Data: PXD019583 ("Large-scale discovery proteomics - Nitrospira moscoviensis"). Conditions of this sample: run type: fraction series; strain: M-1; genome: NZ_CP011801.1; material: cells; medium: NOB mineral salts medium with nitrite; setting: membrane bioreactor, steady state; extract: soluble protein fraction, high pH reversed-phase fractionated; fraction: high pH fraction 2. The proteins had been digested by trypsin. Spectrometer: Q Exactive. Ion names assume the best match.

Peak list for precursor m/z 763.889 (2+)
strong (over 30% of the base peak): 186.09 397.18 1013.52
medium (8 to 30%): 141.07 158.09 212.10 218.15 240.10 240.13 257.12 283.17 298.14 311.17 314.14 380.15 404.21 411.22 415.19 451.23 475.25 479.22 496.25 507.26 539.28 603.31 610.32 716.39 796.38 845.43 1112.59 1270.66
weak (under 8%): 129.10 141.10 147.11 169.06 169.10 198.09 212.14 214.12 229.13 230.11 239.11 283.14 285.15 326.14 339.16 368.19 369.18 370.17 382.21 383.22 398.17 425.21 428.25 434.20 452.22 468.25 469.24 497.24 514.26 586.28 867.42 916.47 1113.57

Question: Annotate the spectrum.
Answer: 129.10 = y1-H2O | 141.10 = PA-CO internal | 147.11 = y1 | 158.09 = a2 | 169.06 = b2-NH3 | 169.10 = PA internal | 186.09 = b2 | 212.10 = AGT-H2O internal | 218.15 = y2 | 229.13 = a3 | 230.11 = AGT internal | 239.11 = b3-H2O | 240.10 = b3-NH3 | 257.12 = b3 | 298.14 = PAE internal | 314.14 = b4 | 397.18 = b5-H2O | 398.17 = b5-NH3 | 404.21 = y4 | 411.22 = PAEL internal | 415.19 = b5 | 475.25 = y5 | 496.25 = b6-H2O | 507.26 = y10++ | 514.26 = b6 | 539.28 = PAELQ internal | 586.28 = y6-NH3 | 603.31 = y6 | 610.32 = PAELQA internal | 716.39 = y7 | 845.43 = y8 | 916.47 = y9 | 1013.52 = y10 | 1112.59 = y11 | 1270.66 = y13

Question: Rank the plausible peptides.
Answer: NAAGTVPAELQAGEAK (secure)

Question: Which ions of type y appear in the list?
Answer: y1, y2, y4, y5, y6, y7, y8, y9, y10, y11 and y13.

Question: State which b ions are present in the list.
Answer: b2, b3, b4, b5 and b6.

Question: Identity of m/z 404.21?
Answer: Peak m/z 404.21 -> y4: the last 4 residues (GEAK), charge 1+.

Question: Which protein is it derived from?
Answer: Putative Cytochrome c (NITMOv2_1146, A0A0K2GAE6), residues 32 to 47.